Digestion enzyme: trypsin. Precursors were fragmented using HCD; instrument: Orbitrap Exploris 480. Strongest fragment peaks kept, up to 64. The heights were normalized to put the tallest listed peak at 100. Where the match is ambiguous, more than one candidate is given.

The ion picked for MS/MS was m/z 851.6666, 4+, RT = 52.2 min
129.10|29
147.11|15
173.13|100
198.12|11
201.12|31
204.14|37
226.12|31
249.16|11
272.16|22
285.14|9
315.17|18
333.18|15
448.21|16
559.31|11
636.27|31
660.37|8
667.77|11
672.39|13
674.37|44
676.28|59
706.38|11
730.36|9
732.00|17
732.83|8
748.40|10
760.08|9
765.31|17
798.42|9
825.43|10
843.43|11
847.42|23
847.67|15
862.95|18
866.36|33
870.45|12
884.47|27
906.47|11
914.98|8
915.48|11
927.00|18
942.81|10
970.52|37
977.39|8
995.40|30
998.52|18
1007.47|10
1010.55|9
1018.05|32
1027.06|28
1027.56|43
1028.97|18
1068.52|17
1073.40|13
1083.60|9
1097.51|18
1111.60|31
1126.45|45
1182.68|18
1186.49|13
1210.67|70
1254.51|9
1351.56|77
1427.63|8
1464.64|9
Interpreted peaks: y1+ at 147.11 | y2+ at 204.14 | y3+ at 333.18 | y4+ at 448.21 | y6+ at 636.27 | y7+ at 765.31 | y8+ at 866.36 | y9+ at 995.40 | y10+ at 1126.45 | y11+ at 1254.51 | y12+ at 1351.56 | y12++ at 676.28 | y13+ at 1464.64 | y13++ at 732.83 | y18++ at 1028.97 | y19++ at 1097.51 | y19+++ at 732.00 | y28+++ at 1068.52 | b2+ at 201.12 | b3+ at 272.16 | b6+ at 672.39 | b8+ at 884.47 | b9+ at 998.52 | b10+ at 1111.60 | b11+ at 1210.67 | b12++ at 674.37 | b15++ at 862.95 | b16++ at 906.47 | b17++ at 970.52 | b18++ at 1027.06 | b20+++ at 760.08 | y1-H2O+ at 129.10 | y3-H2O+ at 315.17 | y9-H2O+ at 977.39 | y12-NH3++ at 667.77 | b18-H2O++ at 1018.05 | a2+ at 173.13 | a11+ at 1182.68 | p-NH3++++ at 847.42 | int PQ-CO at 198.12 | int PQ at 226.12 | int HF at 285.14 | p-NH3++++ isotope at 847.67 | b18++ isotope at 1027.56
Suggested sequence: SIAIMRPN[+0.9840]NLVHFTESKLPQMETEGMDEGK
Confidence: high, 90%
Calculated mass: 3402.6258 Da
Error: +3.4 ppm
Explained intensity: 85%
Bonds covered: 22 of 29
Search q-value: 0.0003
Measured neutral mass: 3402.637 Da